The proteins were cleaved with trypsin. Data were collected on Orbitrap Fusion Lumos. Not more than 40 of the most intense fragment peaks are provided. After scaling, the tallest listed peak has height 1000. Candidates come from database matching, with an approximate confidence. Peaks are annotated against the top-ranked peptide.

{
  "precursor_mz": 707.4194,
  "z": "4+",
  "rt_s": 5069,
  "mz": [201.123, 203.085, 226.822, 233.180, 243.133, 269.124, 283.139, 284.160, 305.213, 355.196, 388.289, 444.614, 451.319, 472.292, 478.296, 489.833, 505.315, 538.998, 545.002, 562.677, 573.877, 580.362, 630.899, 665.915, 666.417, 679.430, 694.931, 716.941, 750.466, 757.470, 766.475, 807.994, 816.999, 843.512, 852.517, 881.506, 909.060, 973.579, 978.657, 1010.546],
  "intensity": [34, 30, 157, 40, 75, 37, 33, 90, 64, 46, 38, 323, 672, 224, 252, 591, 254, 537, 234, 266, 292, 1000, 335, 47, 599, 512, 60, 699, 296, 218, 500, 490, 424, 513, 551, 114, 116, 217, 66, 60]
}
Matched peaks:
451.319: y1 +K(tmtpro)
580.362: y2 +E
679.430: y3 +V
750.466: y4 +A
881.506: y5 +M
1010.546: y6 +E
978.657: b3 +(tmtpro)-LK(tmtpro)Q
489.833: b3++
573.877: b5++ +PA
630.899: b6++ +N
666.417: b7++ +A
716.941: b8++ +T
766.475: b9++ +V
816.999: b10++ +T
852.517: b11++ +A
909.060: b12++ +I
973.579: b13++ +E
757.470: b9-H2O++
807.994: b10-H2O++
843.512: b11-H2O++
201.123: internal TV
203.085: internal MA
243.133: internal IE
283.139: internal PAN
305.213: tag ion
Peptide call: (tmtpro)-LK(tmtpro)QPANATVTAIEMAVEK(tmtpro), 0.99
Modifications: a TMTpro tag on the N-terminus, a TMTpro tag on K2 and a TMTpro tag on K18
Formula: C107[13C]21H219N25[15N]6O36S
Precursor error: -0.8 ppm
Matched intensity: 77%
Backbone bonds with an ion: 14 of 17
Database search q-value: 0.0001
Neutral mass: 2825.648 Da
Order taken from the database: L1-Q3, P4-A5